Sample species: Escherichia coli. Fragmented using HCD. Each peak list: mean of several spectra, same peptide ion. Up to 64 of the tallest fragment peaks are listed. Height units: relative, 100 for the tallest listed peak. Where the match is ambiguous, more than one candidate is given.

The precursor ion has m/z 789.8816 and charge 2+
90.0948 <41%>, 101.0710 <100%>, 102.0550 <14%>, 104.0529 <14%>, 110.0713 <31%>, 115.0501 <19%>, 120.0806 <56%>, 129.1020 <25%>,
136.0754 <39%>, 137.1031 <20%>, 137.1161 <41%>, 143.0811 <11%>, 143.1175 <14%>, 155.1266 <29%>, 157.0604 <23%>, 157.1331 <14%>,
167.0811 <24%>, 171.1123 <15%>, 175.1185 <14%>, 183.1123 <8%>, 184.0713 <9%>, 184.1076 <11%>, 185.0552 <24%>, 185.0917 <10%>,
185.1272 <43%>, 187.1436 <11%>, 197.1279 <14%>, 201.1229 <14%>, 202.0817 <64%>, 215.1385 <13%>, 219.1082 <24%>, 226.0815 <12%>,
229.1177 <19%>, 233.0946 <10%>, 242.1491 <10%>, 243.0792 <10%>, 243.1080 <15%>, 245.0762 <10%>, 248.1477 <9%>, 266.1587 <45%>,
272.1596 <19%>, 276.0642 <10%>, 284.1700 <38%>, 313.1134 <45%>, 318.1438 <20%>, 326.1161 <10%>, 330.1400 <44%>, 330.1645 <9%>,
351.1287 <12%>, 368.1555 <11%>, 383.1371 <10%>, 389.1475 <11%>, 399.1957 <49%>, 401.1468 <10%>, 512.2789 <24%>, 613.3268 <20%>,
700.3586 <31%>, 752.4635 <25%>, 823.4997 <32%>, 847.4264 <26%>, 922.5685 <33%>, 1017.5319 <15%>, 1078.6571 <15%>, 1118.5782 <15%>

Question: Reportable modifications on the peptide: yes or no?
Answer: Yes. On the peptide: a heavy SILAC label on K14.

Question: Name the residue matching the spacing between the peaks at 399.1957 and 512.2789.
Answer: It works out to 113.0832, which fits leucine or isoleucine (L/I) (residue mass 113.0841).

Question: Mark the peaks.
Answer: 101.0710 immonium Q, 202.0817 b2+, 120.0806 immonium F, 399.1957 y3+, 313.1134 b3-NH3+, 266.1587 y2-H2O+, 330.1400 b3+, 137.1161 y1-H2O+, 284.1700 y2+, 700.3586 y6+, 155.1266 y1+, 847.4264 y7+, 185.0552 b2-NH3+, 512.2789 y4+, 613.3268 y5+, 272.1596 int TGL, 1017.5319 y9+, 1118.5782 y10+, 104.0529 immonium M, 102.0550 immonium E, 184.0713 b2-H2O+, 330.1645 int TID

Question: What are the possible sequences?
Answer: SNQMTGLFSTIDEK[+8.0142] - 0.99

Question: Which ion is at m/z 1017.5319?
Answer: The ion y9+ gives the peak at m/z 1017.5319; it corresponds to the last 9 residues (GLFSTIDEK), charge 1+.

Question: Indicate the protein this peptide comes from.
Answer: Inhibitor of vertebrate lysozyme (ivy, P0AD59), residues 103 to 116.

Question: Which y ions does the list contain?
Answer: y1, y2, y3, y4, y5, y6, y7, y9 and y10.

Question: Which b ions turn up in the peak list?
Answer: b2 and b3.